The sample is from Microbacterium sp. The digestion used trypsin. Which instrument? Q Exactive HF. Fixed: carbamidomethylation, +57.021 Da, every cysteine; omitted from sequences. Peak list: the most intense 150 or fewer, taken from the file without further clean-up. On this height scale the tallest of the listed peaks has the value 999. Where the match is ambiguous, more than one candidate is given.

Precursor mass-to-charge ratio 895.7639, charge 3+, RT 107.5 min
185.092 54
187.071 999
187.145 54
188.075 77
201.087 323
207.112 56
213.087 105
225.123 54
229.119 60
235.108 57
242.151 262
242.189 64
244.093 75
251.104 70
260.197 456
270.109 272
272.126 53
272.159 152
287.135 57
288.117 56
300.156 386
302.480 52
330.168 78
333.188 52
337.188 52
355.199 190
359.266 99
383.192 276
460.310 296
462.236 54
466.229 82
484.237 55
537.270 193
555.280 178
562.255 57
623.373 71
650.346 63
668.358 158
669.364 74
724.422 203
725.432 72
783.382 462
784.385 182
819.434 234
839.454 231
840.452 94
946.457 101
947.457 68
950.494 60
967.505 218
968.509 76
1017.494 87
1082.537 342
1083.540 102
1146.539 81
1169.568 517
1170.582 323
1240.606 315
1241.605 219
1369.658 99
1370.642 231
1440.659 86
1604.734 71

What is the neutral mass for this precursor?
With 1.00728 as the proton mass, (m/z − 1.00728) × 3 = 2684.270 Da.

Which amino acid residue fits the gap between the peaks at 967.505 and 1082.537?
The difference is 115.032, which corresponds to aspartate (D), residue mass 115.027.

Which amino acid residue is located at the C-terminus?
K = lysine.

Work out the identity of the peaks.
mz,ion
260.197,y2+
359.266,y3+
460.310,y4+
623.373,y5+
724.422,y6+
839.454,y7+
1169.568,y10+
1240.606,y11+
1369.658,y12+
1440.659,y13+
187.071,b2+
300.156,b3+
783.382,b8+
967.505,b10+
1082.537,b11+
950.494,y8-NH3+
272.159,a3+
185.092,int. PD-CO
201.087,int. AE
207.112,int. YA-CO
213.087,int. PD
229.119,int. LD
235.108,int. YA
244.093,int. DQ
270.109,int. PDG
272.126,int. AEA
288.117,int. EAS
383.192,int. LPDG
484.237,int. PDGLT
555.280,int. PDGLTA
188.075,b2+ isotope
725.432,y6+ isotope
784.385,b8+ isotope
840.452,y7+ isotope
968.509,b10+ isotope
1083.540,b11+ isotope
1241.605,y11+ isotope

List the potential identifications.
DALPDGLTALDYAEASDQDTYTVLK
ID confidence: 0.99

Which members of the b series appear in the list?
b2, b3, b8, b10 and b11.

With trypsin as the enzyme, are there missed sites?
No missed sites.